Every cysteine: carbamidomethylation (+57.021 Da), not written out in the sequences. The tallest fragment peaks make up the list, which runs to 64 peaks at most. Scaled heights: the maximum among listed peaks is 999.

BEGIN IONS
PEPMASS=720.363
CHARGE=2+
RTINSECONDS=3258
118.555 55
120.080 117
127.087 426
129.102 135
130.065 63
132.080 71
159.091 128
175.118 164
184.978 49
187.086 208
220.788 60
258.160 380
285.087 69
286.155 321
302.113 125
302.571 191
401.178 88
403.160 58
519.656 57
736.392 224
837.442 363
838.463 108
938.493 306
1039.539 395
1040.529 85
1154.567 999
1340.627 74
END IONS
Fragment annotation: y1 +R (175.12), y6 (736.39), y7 +T (837.44), y8 +T (938.49), y9 +T (1039.54), y10 +D (1154.57), y11 +W (1340.63), b2 +VW (286.16), b3 +D (401.18), a2 (258.16), int. WD (302.11), int. WDT (403.16), imm W (159.09)
Ranked matches:
#1 VWDTTTGYLVER - 99%
Modified residues: none
Matched intensity: 68%
Order not shown by the fragments: G7-E11

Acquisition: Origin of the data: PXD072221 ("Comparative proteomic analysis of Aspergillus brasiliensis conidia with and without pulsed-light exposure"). Sample origin: Aspergillus brasiliensis CBS 101740. Sample details: strain: CBS 101740; material: conidia; treatment: untreated control; dose: 0 J/cm2. Digestion of the proteins employed trypsin. The instrument used was Q Exactive HF.